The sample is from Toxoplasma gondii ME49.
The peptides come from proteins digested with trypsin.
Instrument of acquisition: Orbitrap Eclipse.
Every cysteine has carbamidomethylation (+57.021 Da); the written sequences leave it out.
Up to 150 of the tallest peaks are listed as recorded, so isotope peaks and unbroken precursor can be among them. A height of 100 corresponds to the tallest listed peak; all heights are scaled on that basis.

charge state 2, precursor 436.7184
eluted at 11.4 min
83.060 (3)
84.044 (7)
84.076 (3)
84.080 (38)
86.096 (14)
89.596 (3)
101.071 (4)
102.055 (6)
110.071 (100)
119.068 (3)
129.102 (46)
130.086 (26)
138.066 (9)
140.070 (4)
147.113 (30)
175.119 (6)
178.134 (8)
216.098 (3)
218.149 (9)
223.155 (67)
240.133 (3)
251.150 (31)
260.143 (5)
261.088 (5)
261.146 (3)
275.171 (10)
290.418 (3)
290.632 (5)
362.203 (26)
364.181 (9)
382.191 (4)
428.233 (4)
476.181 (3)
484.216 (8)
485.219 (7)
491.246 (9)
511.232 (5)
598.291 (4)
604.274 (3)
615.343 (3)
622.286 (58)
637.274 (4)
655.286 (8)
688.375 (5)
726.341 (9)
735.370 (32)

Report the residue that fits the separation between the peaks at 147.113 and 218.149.
The residue matching the gap of 71.036 is alanine (A), residue mass 71.037.

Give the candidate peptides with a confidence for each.
HIMESGAK (0.99)

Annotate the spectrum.
84.04 Imm-E-H2O; 84.08 Imm-K-NH3; 86.10 Imm-L/I; 102.06 Imm-E; 110.07 Imm-H; 129.10 y1-H2O; 130.09 y1-NH3; 147.11 y1; 216.10 internal-SGA; 218.15 y2; 223.16 a2; 251.15 b2; 261.09 internal-ME; 275.17 y3; 290.63 b5-H2O++; 362.20 y4; 364.18 b3-H2O; 382.19 b3; 491.25 y5; 511.23 b4; 604.27 y6-H2O; 622.29 y6; 637.27 b6-H2O; 655.29 b6; 735.37 y7

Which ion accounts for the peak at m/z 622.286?
The peak at m/z 622.286 comes from y6, that is, the last 6 residues (MESGAK), charge 1+.

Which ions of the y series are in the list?
y1, y2, y3, y4, y5, y6 and y7.